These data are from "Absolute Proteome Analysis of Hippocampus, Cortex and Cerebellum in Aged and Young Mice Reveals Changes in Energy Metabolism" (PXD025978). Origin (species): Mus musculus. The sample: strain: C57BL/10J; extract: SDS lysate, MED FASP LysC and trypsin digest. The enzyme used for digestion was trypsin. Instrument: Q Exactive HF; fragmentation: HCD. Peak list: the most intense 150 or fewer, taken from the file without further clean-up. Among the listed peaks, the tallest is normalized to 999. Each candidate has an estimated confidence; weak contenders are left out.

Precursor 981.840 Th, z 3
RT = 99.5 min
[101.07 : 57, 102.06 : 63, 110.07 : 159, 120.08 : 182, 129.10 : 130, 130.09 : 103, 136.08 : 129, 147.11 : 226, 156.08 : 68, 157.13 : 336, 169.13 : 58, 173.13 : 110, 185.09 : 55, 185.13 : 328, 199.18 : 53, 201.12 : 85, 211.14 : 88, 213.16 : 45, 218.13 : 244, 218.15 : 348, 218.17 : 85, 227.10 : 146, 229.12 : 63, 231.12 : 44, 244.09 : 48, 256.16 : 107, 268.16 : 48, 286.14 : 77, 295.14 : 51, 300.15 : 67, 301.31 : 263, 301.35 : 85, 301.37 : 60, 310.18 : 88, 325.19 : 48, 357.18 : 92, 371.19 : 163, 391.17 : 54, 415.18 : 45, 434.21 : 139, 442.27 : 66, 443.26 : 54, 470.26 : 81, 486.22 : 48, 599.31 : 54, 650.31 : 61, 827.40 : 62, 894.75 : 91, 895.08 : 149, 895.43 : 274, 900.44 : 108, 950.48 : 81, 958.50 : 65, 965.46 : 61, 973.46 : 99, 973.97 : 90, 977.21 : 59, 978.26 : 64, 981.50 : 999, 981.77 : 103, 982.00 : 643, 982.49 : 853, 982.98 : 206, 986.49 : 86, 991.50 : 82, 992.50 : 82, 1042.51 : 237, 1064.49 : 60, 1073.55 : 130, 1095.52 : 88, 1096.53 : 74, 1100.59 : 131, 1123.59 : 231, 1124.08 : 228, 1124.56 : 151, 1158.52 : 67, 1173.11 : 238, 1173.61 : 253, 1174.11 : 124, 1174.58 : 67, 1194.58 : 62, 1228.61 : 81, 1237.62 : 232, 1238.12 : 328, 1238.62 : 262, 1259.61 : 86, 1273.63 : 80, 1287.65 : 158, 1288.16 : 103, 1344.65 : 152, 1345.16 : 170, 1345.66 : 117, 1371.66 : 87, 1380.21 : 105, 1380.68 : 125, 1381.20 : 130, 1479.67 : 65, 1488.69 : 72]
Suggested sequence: ALADVEVTYTVQRNILDFPQHVSPCK
How sure: 0.90
Molecular formula: C131H207N35O40S | Monoisotopic mass: 2942.4960 Da | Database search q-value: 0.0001 | Organism: Mus musculus
Fragment assignments: 147.11 y1; 434.21 y4; 895.43 y8; 1042.51 y9; 991.50 y17 2+; 1123.59 y19 2+; 1173.11 y20 2+; 1237.62 y21 2+; 1344.65 y23 2+; 1380.21 y24 2+; 185.13 b2; 256.16 b3; 371.19 b4; 470.26 b5; 599.31 b6; 1073.55 b19 2+; 129.10 y1-H2O; 130.09 y1-NH3; 1228.61 y21-H2O 2+; 1371.66 y24-NH3 2+; 1273.63 b12-NH3; 157.13 a2; 442.27 a5; 173.13 int VT-CO; 185.09 int SP; 201.12 int VT; 229.12 int VE; 286.14 int ADV; 300.15 int LAD; 415.18 int ADVE; 101.07 immonium Q; 102.06 immonium E; 110.07 immonium H; 120.08 immonium F; 136.08 immonium Y; 1124.08 y19 2+ M+1; 1173.61 y20 2+ M+1; 1174.11 y20 2+ M+2; 1238.12 y21 2+ M+1; 1238.62 y21 2+ M+2; 1345.16 y23 2+ M+1; 1345.66 y23 2+ M+2